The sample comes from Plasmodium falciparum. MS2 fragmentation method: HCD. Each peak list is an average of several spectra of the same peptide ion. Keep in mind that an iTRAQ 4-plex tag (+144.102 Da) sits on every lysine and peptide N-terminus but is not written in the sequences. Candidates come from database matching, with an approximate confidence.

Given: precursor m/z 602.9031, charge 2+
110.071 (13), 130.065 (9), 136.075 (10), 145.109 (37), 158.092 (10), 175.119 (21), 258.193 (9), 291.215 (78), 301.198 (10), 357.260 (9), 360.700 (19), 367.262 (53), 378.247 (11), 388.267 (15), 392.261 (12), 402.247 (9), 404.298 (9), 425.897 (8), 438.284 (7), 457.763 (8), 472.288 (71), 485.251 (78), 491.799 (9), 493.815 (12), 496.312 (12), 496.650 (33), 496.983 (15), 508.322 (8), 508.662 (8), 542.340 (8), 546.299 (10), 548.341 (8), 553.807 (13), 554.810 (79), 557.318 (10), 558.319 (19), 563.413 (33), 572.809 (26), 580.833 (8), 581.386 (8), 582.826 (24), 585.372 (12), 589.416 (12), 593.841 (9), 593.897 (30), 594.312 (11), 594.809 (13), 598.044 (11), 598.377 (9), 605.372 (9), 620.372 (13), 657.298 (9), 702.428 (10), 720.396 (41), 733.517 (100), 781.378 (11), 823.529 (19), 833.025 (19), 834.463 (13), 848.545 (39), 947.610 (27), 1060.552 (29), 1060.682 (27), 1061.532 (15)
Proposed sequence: LVDGLKK
Conf.: 0.98
Not ruled out: none found
Modifications: only the fixed ones | Explained intensity: 36% | Cleavages seen: 5 of 6 | Residues whose order the peaks leave open: G4-L5
Peak identities:
whole tag 145.109
b1+ 258.193
y1+ 291.215
b2+ 357.260
y4++ 367.262
b3+ 472.288
y2+ 563.413
precursor-H2O++ 593.897
y4+ 733.517
y5+ 848.545
y6+ 947.610